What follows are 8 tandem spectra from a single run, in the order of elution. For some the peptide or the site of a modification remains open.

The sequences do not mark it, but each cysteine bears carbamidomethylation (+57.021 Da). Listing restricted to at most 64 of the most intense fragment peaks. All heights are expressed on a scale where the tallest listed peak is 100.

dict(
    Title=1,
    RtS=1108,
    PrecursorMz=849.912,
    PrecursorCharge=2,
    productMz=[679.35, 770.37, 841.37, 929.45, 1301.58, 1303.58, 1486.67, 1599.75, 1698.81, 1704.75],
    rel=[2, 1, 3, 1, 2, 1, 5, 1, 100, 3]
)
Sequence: VLGQEQDSYGGKFDR
Conf.: probable, 90%
Explained intensity: 94%; Backbone bonds with an ion: 5 of 14; Protein: Serum amyloid P-component (APCS, P02743); Species: Homo sapiens; Precursor neutral mass: 1697.809 Da; Peptide ends: one end was not made by the enzyme
Interpreted peaks: 679.35 y6; 770.37 b7; 929.45 y8; 1301.58 y11; 1486.67 y13; 1599.75 y14; 1698.81 precursor

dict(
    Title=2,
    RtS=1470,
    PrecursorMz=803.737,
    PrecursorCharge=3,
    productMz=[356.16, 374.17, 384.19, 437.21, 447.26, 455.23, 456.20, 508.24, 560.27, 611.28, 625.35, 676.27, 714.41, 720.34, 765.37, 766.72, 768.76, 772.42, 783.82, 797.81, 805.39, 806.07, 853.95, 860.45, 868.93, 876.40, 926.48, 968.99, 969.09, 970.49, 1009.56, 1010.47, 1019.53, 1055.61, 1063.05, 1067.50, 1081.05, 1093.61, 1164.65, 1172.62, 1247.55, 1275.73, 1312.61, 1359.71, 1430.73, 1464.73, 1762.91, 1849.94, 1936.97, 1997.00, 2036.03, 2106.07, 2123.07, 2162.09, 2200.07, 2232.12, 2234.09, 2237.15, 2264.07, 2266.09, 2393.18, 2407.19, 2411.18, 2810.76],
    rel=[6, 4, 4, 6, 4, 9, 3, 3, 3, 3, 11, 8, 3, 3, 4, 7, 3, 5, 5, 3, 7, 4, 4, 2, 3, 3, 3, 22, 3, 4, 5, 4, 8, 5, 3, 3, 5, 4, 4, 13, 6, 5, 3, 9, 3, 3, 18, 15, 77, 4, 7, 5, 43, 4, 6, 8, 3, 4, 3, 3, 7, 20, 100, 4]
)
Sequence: no reliable match
Precursor neutral mass: 2408.189 Da

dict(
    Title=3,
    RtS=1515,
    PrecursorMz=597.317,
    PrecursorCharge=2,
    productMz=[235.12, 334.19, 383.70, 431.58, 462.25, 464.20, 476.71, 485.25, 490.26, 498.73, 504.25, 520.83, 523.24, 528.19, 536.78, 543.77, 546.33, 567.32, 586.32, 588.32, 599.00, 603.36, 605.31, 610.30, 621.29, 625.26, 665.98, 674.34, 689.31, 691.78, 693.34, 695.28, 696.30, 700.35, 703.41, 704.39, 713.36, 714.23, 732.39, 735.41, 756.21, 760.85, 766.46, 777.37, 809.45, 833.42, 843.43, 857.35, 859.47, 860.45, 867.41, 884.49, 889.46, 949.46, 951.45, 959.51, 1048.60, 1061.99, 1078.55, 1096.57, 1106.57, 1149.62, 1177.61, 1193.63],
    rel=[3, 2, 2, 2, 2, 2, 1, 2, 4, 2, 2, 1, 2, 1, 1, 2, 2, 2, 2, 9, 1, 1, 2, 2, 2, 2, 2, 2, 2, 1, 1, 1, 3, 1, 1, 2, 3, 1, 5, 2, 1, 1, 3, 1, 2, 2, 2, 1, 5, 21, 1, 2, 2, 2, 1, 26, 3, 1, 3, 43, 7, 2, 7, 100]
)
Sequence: PHVQEIEVSR
Conf.: secure, 99%
Explained intensity: 68%; Backbone bonds with an ion: 6 of 9; Protein: Plasminogen (PLG, P00747); Species: Homo sapiens; Precursor neutral mass: 1192.619 Da; Peptide ends: one end was not made by the enzyme
Interpreted peaks: 235.12 b2; 334.19 b3; 462.25 b4; 490.26 y4; 586.32 y5-NH3; 588.32 precursor-H2O²⁺; 732.39 y6; 833.42 b7; 843.43 y7-NH3; 860.45 y7; 959.51 y8; 1078.55 y9-H2O; 1096.57 y9; 1193.63 precursor

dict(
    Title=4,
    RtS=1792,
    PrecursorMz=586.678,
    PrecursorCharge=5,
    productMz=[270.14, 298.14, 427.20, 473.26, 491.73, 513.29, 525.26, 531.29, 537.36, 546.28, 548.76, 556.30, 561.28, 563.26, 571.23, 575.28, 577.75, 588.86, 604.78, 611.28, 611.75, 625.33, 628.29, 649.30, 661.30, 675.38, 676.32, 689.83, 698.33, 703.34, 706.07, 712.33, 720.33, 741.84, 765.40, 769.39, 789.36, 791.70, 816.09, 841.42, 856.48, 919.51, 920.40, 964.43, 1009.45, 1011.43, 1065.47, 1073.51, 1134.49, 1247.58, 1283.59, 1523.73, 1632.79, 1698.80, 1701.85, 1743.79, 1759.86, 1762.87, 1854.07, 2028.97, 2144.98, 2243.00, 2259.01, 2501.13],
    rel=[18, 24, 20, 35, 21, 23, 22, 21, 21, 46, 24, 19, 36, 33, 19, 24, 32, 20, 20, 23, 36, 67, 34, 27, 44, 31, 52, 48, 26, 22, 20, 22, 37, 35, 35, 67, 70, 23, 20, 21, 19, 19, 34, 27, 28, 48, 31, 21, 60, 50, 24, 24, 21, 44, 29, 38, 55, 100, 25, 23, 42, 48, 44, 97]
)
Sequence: IDSLLEN[Deamidated]DRQQTHMLDVMQDHFSR
Conf.: uncertain, 50%
Alternatives: IDSLLENDRQQ[Deamidated]THMLDVMQDHFSR, outside chance, 20%; IDSLLENDRQ[Deamidated]QTHMLDVMQDHFSR, outside chance, 20%
Protein: Clusterin (CLU, P10909); Species: Homo sapiens; Precursor neutral mass: 2928.354 Da
Interpreted peaks (best match): 298.14 b3-H2O; 546.28 y4; 661.30 y5; 789.36 y6; 920.40 y7; 1134.49 y9; 1247.58 y10; 2028.97 y16; 2259.01 y18; 2501.13 y20

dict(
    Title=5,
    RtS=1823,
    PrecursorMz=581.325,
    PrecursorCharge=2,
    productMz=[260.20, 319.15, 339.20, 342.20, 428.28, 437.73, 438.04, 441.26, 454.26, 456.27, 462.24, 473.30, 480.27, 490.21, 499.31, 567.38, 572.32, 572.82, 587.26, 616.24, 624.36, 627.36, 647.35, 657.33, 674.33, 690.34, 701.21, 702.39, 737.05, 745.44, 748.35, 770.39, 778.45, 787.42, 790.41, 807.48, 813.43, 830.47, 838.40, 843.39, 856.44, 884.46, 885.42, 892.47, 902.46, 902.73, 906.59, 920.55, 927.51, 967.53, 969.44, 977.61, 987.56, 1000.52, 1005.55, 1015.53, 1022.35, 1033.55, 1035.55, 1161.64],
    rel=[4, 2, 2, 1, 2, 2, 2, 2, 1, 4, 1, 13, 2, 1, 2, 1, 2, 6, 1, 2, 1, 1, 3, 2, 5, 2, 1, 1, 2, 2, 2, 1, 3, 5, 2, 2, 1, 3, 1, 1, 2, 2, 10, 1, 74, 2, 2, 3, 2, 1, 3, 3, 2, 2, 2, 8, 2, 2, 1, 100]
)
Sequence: RLWW[Dioxidation]LDLK
Conf.: probable, 85%
Explained intensity: 69%; Backbone bonds with an ion: 7 of 7; Protein: Hemopexin (HPX, P02790); Species: Homo sapiens; Precursor neutral mass: 1160.635 Da
Interpreted peaks: 260.20 y2; 428.28 a3; 437.73 y6-H2O²⁺; 456.27 b3; 572.32 precursor-H2O²⁺; 674.33 b4; 770.39 b5-NH3; 787.42 b5; 884.46 b6-H2O; 885.42 b6-NH3; 892.47 y6; 902.46 b6; 1005.55 y7; 1015.53 b7; 1161.64 precursor

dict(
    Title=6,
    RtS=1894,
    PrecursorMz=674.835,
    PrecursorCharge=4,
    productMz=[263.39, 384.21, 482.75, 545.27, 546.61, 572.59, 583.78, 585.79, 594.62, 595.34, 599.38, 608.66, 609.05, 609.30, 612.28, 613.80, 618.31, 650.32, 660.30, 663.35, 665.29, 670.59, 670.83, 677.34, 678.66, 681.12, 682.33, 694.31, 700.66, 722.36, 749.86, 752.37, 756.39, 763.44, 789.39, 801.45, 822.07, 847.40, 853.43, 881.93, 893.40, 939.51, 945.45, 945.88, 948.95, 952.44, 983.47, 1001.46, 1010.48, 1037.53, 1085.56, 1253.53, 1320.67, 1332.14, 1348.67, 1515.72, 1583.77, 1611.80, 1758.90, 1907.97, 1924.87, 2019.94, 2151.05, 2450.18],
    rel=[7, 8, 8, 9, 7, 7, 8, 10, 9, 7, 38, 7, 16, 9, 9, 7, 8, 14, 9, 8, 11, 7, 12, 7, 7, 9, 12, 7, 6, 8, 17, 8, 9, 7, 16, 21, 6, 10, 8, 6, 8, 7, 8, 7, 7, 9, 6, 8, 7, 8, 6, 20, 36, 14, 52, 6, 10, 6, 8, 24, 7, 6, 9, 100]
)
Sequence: VFHYLETGNHWNIFHSDPLIEK
Conf.: favoured, 70%
Precursor neutral mass: 2695.311 Da
Interpreted peaks: 384.21 b3; 599.38 y5; 670.59 precursor-NH3⁴⁺; 670.83 precursor-NH3⁴⁺ 13C; 749.86 b12²⁺; 789.39 b6; 801.45 y7; 945.45 y16-H2O²⁺; 983.47 b16-NH3²⁺; 1010.48 y17-NH3²⁺; 1085.56 y9; 1348.67 precursor²⁺; 1611.80 b13; 1907.97 y16; 2019.94 y17-NH3; 2450.18 y20

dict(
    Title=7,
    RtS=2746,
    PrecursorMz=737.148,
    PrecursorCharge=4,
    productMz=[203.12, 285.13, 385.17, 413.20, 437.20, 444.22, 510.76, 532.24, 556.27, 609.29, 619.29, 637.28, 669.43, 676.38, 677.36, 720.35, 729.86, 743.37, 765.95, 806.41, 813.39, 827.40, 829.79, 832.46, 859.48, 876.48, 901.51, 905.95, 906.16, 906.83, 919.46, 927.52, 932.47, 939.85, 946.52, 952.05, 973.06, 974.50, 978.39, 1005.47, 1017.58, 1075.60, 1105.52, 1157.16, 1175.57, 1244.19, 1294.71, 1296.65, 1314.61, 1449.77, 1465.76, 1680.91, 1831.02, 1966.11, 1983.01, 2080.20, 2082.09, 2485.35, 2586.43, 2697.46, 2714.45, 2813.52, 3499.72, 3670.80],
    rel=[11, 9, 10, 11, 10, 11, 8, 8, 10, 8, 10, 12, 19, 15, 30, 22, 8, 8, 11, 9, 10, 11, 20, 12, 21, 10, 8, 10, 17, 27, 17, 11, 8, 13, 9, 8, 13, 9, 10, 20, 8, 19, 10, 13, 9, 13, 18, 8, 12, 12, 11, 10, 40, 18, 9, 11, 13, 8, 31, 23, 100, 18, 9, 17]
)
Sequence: MVETTAYALLTSLNLKDINYVNPVIK with a sodium ion in place of a proton (+21.982 Da) (unlocalised)
Conf.: uncertain, 40%
Precursor neutral mass: 2944.563 Da
Interpreted peaks: 203.12 a2; 669.43 y6; 876.48 y15²⁺; 946.52 y8; 1075.60 y19²⁺; 1157.16 y20²⁺; 1966.11 y17; 1983.01 b18-NH3; 2485.35 y22; 2586.43 y23; 2697.46 y24-H2O

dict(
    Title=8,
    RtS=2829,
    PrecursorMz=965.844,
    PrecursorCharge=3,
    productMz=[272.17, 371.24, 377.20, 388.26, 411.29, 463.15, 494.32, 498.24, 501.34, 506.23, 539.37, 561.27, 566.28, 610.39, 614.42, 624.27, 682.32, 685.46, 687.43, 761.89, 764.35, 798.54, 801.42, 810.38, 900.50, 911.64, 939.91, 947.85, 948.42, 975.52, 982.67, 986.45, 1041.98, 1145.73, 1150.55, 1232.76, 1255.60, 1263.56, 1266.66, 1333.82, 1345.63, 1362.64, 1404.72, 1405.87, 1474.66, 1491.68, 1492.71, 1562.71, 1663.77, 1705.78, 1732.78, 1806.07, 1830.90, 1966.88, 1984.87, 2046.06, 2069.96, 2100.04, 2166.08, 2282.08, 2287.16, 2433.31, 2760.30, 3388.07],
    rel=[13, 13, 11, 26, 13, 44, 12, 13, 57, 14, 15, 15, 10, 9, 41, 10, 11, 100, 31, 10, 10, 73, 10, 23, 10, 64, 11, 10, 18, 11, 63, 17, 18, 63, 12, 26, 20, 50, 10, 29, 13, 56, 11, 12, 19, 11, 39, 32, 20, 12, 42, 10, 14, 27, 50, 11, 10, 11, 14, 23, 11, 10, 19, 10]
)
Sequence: W[Dioxidation]EDPGKQLYNVEATSYALLALLQLK
Conf.: probable, 85%
Explained intensity: 65%; Backbone bonds with an ion: 15 of 24; Protein: Complement C3 (C3, P01024); Species: Homo sapiens; Precursor neutral mass: 2894.510 Da
Interpreted peaks: 388.26 y3; 463.15 b3; 501.34 y4; 506.23 internal YNVE; 614.42 y5; 685.46 y6; 798.54 y7; 911.64 y8; 948.42 b16-H2O²⁺; 982.67 y9; 986.45 b8; 1145.73 y10; 1232.76 y11; 1263.56 b10; 1333.82 y12; 1345.63 b11-NH3; 1362.64 b11; 1474.66 b12-NH3; 1491.68 b12; 1562.71 b13; 1663.77 b14; 1732.78 b15-H2O; 1966.88 b17-H2O; 1984.87 b17; 2282.08 b20

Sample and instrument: Material from Homo sapiens was analysed. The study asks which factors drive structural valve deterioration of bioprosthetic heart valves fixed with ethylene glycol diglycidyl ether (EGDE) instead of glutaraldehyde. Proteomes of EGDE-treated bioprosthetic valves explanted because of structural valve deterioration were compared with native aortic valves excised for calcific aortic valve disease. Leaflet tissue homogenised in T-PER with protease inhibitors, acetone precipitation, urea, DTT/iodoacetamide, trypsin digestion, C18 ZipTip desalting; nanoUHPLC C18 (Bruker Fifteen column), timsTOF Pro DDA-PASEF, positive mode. The sample was digested using trypsin.